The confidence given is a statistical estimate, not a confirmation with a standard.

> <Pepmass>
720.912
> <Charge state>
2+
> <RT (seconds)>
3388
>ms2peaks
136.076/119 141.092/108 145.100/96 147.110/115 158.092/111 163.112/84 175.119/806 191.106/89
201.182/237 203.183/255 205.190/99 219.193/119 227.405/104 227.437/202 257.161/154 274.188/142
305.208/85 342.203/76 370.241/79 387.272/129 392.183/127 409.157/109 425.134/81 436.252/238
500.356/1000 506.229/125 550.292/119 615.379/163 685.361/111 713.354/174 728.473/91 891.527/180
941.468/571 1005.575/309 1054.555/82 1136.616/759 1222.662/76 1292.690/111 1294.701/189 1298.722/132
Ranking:
* (+304.21)-MNYLDILVR [confident, 99%]
Formula: C58[13C]7H109N16[15N]O17S
Monoisotopic mass: 1439.8113 Da
Explained intensity: 60%
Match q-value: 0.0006
Observed mass: 1439.809 Da
Residues whose order the peaks leave open: none
Peak annotations:
136.076 → Imm-Y
158.092 → y1-NH3
175.119 → y1
257.161 → y2-NH3
274.188 → y2
342.203 → int. LDI
370.241 → y3-NH3
387.272 → y3
392.183 → int. YLD
436.252 → b1
500.356 → y4
550.292 → b2
615.379 → y5
685.361 → a3
713.354 → b3
728.473 → y6
891.527 → y7
941.468 → b5
1005.575 → y8
1054.555 → b6

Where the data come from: Source organism: Capra hircus. Experimental condition: strain: Anhui white goat; material: ovary; itraq mix: prepubertal and pubertal ovaries. The digestion used trypsin. What were the spectra measured on? Q Exactive HF.